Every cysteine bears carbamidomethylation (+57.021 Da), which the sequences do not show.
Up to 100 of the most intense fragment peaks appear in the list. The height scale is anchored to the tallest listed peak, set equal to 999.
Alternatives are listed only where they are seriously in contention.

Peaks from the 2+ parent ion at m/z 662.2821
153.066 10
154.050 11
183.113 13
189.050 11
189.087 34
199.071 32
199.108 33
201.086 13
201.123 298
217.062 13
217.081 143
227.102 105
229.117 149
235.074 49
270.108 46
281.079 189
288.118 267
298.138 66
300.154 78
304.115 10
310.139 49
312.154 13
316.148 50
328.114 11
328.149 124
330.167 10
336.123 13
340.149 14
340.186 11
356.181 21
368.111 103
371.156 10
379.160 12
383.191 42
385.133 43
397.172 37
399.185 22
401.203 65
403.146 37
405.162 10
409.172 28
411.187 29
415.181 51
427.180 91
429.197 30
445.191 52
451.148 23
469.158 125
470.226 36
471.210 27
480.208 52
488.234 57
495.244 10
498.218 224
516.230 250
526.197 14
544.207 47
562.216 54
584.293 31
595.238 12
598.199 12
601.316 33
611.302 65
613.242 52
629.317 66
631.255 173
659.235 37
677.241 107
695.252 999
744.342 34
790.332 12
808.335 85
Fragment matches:
ion	m/z
y6	695.252
a2	201.123
SEA internal	288.118
b5	516.230
b5-H2O	498.218
y2	281.079
y6-CH4SO	631.255
b2	229.117
y2-CH4SO	217.081
y4	469.158
PET internal	328.149
y6-H2O	677.241
PE internal	227.102
y3	368.111
b4-H2O	427.180
y7	808.335
b3-H2O	298.138
b6	629.317
LSEA internal	401.203
b6-H2O	611.302
a5	488.234
PETSM(ox) internal	562.216
b4	445.191
PETS internal	415.181
b3	316.148
PET-H2O internal	310.139
SM(ox) internal	235.074
SEA-H2O internal	270.108
TS internal	189.087
y7-CH4SO	744.342
a6	601.316
PE-CO internal	199.108
y4-H2O	451.148
SM(ox)-H2O internal	217.062
TSM(ox) internal	336.123
EA internal	201.086
LSE-H2O internal	312.154
y5	598.199
y7-H2O	790.332
LPE internal	340.186
LSE internal	330.167
y4-CH4SO	405.162
y3-CH4SO	304.115
Top candidate: DLSEALPETSM(ox)D
Confidence in the match: 0.99
Bond coverage: 9 of 11
Source protein: Multivesicular body subunit 12B (MVB12B, Q9H7P6)
Measured neutral mass: 1322.550 Da

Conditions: Organism(s): Homo sapiens. Fragmentation used: HCD.